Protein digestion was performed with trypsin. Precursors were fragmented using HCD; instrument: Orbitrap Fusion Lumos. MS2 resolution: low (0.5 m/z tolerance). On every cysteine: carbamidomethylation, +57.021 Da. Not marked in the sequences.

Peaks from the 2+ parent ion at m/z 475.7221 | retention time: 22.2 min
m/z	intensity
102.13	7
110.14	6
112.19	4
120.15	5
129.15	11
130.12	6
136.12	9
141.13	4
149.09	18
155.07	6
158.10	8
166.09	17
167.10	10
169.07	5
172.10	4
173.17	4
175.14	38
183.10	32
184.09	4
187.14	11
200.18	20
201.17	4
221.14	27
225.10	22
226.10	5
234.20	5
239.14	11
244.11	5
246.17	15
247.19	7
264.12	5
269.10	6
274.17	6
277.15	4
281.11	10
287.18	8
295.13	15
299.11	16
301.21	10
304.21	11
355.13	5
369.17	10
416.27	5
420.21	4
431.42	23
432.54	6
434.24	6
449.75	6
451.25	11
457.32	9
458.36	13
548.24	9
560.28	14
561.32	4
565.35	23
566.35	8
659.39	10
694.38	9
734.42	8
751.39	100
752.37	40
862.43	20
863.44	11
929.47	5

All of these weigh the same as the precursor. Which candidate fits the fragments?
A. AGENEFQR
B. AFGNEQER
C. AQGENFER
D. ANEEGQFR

C

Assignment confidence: near certain, 99%
Peak labels: 175.14 = y1, 304.21 = y2, 451.25 = y3, 565.35 = y4, 694.38 = y5, 751.39 = y6, 200.18 = b2, 158.10 = y1-NH3, 287.18 = y2-NH3, 434.24 = y3-NH3, 548.24 = y4-NH3, 734.42 = y6-NH3, 862.43 = y7-NH3, 431.42 = y7-H2O^2, 183.10 = b2-NH3, 239.14 = b3-H2O, 369.17 = b4-NH3, 172.10 = a2, 120.15 = imm. F, 566.35 = y4 M+1, 752.37 = y6 M+1, 863.44 = y7-NH3 M+1